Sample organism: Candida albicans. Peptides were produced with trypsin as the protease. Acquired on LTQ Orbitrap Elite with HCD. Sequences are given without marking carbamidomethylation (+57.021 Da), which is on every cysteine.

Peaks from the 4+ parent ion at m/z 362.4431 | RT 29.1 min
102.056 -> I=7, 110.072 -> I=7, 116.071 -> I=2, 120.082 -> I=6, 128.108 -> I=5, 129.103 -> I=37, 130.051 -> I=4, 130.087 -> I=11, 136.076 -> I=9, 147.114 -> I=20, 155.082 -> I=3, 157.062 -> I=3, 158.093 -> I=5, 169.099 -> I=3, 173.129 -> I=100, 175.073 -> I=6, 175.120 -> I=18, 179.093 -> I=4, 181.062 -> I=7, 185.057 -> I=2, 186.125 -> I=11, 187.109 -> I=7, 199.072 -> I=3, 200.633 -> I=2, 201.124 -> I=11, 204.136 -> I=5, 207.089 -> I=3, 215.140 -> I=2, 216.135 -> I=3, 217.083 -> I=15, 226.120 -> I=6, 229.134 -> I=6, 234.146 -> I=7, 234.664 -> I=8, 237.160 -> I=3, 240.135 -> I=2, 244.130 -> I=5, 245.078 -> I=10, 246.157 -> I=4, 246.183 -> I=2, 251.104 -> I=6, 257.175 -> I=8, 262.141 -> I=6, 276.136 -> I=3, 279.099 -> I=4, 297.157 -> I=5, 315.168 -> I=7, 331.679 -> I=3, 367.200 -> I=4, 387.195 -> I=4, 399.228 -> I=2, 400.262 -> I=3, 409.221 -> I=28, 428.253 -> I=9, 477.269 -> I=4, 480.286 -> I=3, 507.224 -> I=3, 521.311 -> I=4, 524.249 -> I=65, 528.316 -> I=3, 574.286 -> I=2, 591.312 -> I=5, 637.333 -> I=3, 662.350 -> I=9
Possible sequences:
1. GKELLDEANDKSK | very high, 99%
Molecular formula: C60H103N17O24
Cleavages seen: 8 of 12
Source protein: Mitochondrial outer membrane protein OM14 C-terminal domain-containing protein (CAALFM_C101490WA, Q5A8Z9)
Species: Candida albicans
Measured neutral mass: 1445.743 Da
Stretches of unproven order: G1-K2, L5-E7, D10-K11
Peaks accounted for: 129.103 = y1-H2O; 147.114 = y1; 130.087 = y1-NH3; 186.125 = b2; 428.253 = b4; 662.350 = y6; 234.146 = y2; 102.056 = Imm-E; 315.168 = b3; 297.157 = b3-H2O; 591.312 = y5; 477.269 = y4; 387.195 = y7-H2O 2+; 169.099 = b2-NH3; 331.679 = y6 2+; 216.135 = y2-H2O; 574.286 = y5-NH3